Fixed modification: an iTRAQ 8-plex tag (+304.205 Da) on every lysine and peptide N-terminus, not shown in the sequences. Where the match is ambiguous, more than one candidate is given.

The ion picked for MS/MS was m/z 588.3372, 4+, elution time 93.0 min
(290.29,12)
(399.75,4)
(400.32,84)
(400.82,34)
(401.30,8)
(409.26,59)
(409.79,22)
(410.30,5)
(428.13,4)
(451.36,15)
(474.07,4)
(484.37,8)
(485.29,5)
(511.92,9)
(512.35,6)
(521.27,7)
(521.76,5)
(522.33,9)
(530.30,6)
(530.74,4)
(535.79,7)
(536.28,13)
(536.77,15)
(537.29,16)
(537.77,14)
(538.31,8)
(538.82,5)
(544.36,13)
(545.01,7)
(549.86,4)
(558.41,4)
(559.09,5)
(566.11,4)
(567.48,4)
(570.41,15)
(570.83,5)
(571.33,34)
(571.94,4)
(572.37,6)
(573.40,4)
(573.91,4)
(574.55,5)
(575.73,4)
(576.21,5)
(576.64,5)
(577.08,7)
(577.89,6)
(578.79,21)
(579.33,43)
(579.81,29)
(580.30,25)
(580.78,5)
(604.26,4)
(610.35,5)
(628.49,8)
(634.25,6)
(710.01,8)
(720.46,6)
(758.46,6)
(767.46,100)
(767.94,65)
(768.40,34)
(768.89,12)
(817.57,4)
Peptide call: no reliable match
Precursor neutral mass: 2349.320 Da

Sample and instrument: Organism of origin: Mus musculus. Conditions of this sample: material: brain; treatment: in vivo formaldehyde crosslinking (transcardiac perfusion); extract: anti-PrP immunoprecipitation eluate (HuM-D18 Fab), tryptic peptides. Enzyme used for proteolysis: trypsin. MS/MS on Orbitrap Fusion, fragmentation by CID. Fragment masses are of low resolution, good to about 0.5 m/z.